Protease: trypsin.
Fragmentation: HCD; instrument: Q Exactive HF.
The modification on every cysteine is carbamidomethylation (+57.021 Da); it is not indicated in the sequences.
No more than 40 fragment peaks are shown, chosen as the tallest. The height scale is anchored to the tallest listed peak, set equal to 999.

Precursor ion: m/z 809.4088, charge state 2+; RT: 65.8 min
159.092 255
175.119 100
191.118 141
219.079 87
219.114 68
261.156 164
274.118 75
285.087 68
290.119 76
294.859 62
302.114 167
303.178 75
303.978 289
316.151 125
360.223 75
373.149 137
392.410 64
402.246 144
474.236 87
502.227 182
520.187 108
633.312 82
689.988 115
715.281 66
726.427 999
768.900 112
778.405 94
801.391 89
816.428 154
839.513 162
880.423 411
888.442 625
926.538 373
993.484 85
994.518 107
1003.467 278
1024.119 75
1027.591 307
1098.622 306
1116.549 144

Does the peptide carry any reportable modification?
Modified: yes (oxidation on M4).

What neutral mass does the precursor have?
That works out to 1616.803 Da: (m/z − 1.00728) × 2.

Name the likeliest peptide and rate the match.
WDAM(+15.99)ATSLPQVVQR
How sure: 99%

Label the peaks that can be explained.
- 175.119: y1
- 303.178: y2
- 402.246: y3
- 726.427: y6
- 839.513: y7
- 926.538: y8
- 1027.591: y9
- 1098.622: y10
- 302.114: b2
- 373.149: b3
- 520.187: b4
- 274.118: a2
- 219.079: AM(+15.99) internal
- 290.119: AM(+15.99)A internal
- 159.092: imm(W)